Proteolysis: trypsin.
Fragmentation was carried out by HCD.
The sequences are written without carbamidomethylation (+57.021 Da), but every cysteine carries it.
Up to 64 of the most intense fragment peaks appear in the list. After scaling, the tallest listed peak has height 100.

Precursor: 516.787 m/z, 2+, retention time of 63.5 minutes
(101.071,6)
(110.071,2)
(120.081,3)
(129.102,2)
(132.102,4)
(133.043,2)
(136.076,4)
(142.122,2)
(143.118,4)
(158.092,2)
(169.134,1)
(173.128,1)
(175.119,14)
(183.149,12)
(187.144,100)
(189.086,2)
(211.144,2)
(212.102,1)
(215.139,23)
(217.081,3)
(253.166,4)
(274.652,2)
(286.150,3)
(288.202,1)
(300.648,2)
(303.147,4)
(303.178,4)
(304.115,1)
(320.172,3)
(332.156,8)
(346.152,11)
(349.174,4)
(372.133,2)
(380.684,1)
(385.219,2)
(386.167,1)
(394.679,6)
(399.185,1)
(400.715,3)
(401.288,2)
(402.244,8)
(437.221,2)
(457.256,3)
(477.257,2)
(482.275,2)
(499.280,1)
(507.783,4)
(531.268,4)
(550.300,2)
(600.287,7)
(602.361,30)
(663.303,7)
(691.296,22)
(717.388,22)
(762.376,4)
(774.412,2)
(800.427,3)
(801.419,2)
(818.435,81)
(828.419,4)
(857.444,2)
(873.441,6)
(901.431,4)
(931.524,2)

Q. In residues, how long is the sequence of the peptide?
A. 9 amino acid residues.

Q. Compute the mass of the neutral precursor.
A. 1031.559 Da, i.e. (m/z − 1.00728) × 2.

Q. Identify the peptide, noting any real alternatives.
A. TLTDSLVQR 99%

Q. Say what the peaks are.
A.
101.071  imm(Q)
158.092  y1-NH3
175.119  y1
187.144  a2
189.086  internal TD-CO
215.139  b2
217.081  internal TD
286.150  y2-NH3
303.178  y2
304.115  internal TDS
385.219  y3-NH3
400.715  y7-H2O 2+
402.244  y3
457.256  y8-H2O 2+
507.783  p-H2O 2+
602.361  y5
717.388  y6
800.427  y7-H2O
818.435  y7
931.524  y8

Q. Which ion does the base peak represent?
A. The annotation at m/z 187.144 is a2, which stands for the first 2 residues (TL), charge 1+, minus CO.